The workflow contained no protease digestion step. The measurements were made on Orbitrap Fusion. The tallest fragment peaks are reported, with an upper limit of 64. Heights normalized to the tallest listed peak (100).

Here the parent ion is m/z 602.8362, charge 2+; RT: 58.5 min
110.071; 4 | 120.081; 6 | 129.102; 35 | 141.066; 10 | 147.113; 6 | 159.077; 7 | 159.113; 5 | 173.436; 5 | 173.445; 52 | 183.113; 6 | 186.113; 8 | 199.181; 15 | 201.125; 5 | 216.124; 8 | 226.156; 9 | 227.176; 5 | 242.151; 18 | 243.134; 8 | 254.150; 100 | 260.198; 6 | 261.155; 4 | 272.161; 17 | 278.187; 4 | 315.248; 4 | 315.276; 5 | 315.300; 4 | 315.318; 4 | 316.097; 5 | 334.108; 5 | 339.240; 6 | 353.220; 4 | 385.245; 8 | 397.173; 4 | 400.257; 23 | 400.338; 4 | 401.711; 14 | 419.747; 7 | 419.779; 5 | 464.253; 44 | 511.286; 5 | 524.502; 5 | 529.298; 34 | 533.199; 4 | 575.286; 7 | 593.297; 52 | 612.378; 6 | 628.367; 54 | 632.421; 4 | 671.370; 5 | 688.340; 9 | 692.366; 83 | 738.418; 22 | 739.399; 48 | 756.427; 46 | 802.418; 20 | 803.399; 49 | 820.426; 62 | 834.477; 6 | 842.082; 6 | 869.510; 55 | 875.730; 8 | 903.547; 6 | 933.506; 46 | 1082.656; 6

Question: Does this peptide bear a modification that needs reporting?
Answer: Yes, specifically oxidation on M9.

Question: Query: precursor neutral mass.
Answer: A neutral mass of 1203.658 Da follows from (m/z − 1.00728) × 2.

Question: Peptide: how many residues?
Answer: 11 residues in total.

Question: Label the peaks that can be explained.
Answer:
* 129.102 = y1-H2O
* 141.066 = b2-H2O
* 147.113 = y1
* 159.077 = b2
* 199.181 = int(LL-CO)
* 227.176 = int(LL)
* 242.151 = int(LQ)
* 254.150 = b3-H2O
* 260.198 = y2
* 272.161 = b3
* 316.097 = int(EGM[Oxidation]-H2O)
* 334.108 = int(EGM[Oxidation])
* 385.245 = b4
* 400.257 = y4-CH4SO
* 401.711 = y7-H2O 2+
* 464.253 = y4
* 529.298 = y5-CH4SO
* 575.286 = y5-H2O
* 593.297 = y5
* 612.378 = b6
* 628.367 = y6-CH4SO
* 692.366 = y6
* 756.427 = y7-CH4SO
* 802.418 = y7-H2O
* 803.399 = y7-NH3
* 820.426 = y7
* 869.510 = y8-CH4SO
* 933.506 = y8

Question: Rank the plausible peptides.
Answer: GTLLQVEGM[Oxidation]LK
Est. probability: 99%

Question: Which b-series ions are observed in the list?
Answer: b2, b3, b4 and b6.